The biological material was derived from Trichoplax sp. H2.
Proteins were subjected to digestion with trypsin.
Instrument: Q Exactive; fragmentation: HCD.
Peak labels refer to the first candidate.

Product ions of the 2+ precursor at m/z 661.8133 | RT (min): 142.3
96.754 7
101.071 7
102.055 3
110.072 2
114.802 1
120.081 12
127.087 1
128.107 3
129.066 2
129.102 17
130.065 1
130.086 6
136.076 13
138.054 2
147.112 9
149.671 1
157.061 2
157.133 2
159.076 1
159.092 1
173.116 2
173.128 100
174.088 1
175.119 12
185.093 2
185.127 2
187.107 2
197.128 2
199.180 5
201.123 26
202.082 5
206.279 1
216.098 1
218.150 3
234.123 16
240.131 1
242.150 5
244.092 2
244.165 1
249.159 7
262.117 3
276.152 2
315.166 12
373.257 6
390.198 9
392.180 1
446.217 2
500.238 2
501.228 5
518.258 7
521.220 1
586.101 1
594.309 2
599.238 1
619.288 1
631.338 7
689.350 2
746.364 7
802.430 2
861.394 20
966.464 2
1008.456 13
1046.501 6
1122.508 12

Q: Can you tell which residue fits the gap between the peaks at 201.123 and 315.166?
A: For a gap of 114.043, the match is asparagine (N), with residue mass 114.043.

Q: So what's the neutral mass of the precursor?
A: 1321.612 Da; that is (m/z − 1.00728) times 2.

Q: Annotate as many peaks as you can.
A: 173.128: a2, 201.123: b2, 861.394: y7, 129.102: y1-H2O, 234.123: int. NF-CO, 1008.456: y8, 315.166: b3, 1122.508: y9, 120.081: imm F, 147.112: y1, 390.198: y3, 746.364: y6, 518.258: y4, 101.071: imm Q, 631.338: y5, 130.086: y1-NH3, 242.150: int. IQ, 501.228: y4-NH3, 262.117: int. NF, 102.055: imm E, 244.092: int. NE, 276.152: y2, 500.238: y4-H2O, 216.098: int. NE-CO

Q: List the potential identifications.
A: SINFDDIQNEK
Posterior probability: 0.99
Other possibilities: -

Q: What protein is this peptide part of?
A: Uncharacterized protein (TRIADDRAFT_32037, B3SA21, Trichoplax adhaerens), residues 185 to 195 (shared; other genes: 1).